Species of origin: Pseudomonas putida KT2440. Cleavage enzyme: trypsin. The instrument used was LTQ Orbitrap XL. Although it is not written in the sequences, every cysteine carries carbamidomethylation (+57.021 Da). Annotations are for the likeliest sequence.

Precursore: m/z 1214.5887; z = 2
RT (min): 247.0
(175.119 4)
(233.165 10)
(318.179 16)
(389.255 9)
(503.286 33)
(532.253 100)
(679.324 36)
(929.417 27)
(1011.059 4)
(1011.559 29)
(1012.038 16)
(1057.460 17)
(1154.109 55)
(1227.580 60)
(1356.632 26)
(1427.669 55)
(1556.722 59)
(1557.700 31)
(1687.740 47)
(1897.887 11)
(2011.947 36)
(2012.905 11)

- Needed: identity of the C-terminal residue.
  Arginine, written R.

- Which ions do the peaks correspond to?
  y1 175.119, y4 532.253, y5 679.324, y7 929.417, y8 1057.460, y10 1227.580, y11 1356.632, y12 1427.669, y13 1556.722, y14 1687.740, y16 1897.887, y18 2011.947, b3 318.179, a2 233.165

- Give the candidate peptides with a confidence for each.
  FIGVGGPLMEAEGLQSYFPMER - very high

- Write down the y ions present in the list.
  y1, y4, y5, y7, y8, y10, y11, y12, y13, y14, y16 and y18.

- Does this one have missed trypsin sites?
  No missed cleavages.

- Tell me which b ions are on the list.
  b3.

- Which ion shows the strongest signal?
  You are looking at y4 at m/z 532.253, which corresponds to the last 4 residues (PMER), charge 1+.